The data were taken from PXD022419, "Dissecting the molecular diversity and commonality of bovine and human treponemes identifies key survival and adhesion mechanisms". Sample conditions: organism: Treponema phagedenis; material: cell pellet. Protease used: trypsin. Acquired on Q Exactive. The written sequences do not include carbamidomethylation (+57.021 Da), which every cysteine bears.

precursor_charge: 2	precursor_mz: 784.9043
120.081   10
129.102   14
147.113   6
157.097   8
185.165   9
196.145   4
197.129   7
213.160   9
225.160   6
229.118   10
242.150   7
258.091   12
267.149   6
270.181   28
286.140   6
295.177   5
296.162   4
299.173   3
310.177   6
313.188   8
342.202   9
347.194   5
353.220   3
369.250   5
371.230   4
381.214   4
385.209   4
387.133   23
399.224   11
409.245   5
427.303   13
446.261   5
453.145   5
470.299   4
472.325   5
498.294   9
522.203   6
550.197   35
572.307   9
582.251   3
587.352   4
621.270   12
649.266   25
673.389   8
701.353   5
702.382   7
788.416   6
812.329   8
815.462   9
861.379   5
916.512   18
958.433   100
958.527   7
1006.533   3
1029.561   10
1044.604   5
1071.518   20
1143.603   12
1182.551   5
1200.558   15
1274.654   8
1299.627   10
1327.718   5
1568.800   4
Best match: FFDDKTIDDLALR
Match confidence: high
Mods: none
Formula: C71H109N17O23
Explained intensity: 12%
Bond coverage: 7 of 12
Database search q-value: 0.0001
Source protein: TrkA N-terminal domain protein (FUT82_11410, A0A0B7GW98)
Residues: 159-171
Precursor neutral mass: 1567.794 Da
Stretches of unproven order: L10-R13
Identified fragments:
ion	m/z
imm. F	120.08
a2	267.15
y4	472.33
y5	587.35
y6	702.38
y7	815.46
y8	916.51
y9	1044.60
y11	1274.65
prec	1568.80
Further peaks fit a co-eluting peptide: QIAINAGLDGAVVAEK (2+, m/z 784.94): y1 147.11, b2 242.15, b3 313.19, y3 347.19, y4 446.26, y7 673.39, y8 788.42, y10 958.53, y11 1029.56, y12 1143.60, y14 1327.72